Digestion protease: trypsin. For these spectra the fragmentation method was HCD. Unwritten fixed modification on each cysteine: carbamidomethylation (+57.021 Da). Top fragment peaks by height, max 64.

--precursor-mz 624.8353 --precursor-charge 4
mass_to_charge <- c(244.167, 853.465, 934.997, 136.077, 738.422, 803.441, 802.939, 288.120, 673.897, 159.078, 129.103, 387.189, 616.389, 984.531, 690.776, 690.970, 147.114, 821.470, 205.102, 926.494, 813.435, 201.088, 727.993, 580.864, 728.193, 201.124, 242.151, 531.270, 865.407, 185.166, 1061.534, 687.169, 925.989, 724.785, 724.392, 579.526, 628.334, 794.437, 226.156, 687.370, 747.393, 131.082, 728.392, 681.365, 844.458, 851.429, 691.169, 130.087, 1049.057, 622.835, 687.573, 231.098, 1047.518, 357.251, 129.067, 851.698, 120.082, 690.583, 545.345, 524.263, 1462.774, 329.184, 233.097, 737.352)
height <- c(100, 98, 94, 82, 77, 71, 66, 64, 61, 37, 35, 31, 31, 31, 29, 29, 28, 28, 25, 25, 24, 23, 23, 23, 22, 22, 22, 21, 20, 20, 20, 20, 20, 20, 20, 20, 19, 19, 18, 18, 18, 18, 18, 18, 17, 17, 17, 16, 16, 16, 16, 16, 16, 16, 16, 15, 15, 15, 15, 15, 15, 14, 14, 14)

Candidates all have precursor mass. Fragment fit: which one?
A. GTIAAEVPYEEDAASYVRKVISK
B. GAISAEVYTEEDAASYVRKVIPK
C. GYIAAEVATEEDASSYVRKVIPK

Choice B, GAISAEVYTEEDAASYVRKVIPK. Series b and y, matched ions: 3 for A, 17 for B and 4 for C.

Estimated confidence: almost certain
Peak identities:
ion	m/z
y1	147.114
y2	244.167
y3	357.251
y9^2	545.345
y10^2	580.864
y11^2	616.389
y12^2	673.897
y13^2	738.422
y14^2	802.939
y15^2	853.465
y16^2	934.997
y17^2	984.531
y18^2	1049.057
b2	129.067
b3	242.151
b4	329.184
b7	628.334
y1-18	129.103
y1-17	130.087
y2-18	226.156
y15-18^2	844.458
y16-18^2	925.989
b20-18^2	1061.534
int. SA-28	131.082
int. SA	159.078
int. AE	201.088
int. IS	201.124
int. TE	231.098
int. SAE	288.120
int. SAEV	387.189
Imm-Y	136.077
y14^2 13C	803.441
y16-18^2 13C	926.494